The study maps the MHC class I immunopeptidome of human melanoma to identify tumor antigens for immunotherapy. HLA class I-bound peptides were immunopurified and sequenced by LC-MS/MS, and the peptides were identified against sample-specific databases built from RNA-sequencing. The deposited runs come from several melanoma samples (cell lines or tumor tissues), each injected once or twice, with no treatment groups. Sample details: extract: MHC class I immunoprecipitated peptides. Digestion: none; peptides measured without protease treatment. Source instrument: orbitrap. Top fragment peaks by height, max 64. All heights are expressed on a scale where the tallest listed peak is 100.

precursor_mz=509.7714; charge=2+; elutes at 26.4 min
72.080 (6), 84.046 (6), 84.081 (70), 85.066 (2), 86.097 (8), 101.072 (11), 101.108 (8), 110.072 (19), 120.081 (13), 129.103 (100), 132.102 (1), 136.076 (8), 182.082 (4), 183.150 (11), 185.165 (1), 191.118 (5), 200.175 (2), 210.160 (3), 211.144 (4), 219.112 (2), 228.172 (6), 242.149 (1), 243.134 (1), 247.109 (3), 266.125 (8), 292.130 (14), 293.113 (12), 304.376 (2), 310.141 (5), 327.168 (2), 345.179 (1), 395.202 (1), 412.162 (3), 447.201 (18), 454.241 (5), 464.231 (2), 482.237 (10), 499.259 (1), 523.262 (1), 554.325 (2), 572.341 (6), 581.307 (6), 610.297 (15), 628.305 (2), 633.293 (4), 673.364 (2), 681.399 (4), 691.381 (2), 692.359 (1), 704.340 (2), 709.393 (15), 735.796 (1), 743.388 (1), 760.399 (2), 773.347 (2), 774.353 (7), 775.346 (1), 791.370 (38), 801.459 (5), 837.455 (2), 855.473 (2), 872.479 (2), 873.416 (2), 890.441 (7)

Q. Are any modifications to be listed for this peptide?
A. Nope.

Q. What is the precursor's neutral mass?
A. Using (m/z − 1.00728) × 2, the mass is 1017.528 Da.

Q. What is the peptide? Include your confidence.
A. KVSASVHQY - confident, 99%

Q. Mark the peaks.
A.
mz,ion
72.080,immonium V
84.046,immonium Q-NH3
84.081,immonium K-NH3
101.072,immonium Q
101.108,a1
110.072,immonium H
136.076,immonium Y
182.082,y1
200.175,a2
210.160,b2-H2O
211.144,b2-NH3
228.172,b2
292.130,y2-H2O
293.113,y2-NH3
310.141,y2
345.179,int. VSAS
395.202,int. ASVH
447.201,y3
572.341,b6
704.340,y6
791.370,y7
837.455,b8
873.416,y8-NH3
890.441,y8

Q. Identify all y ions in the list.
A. y1, y2, y3, y6, y7 and y8.

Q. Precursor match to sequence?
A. The deviation from the calculated m/z of 509.7694 is +3.8 ppm.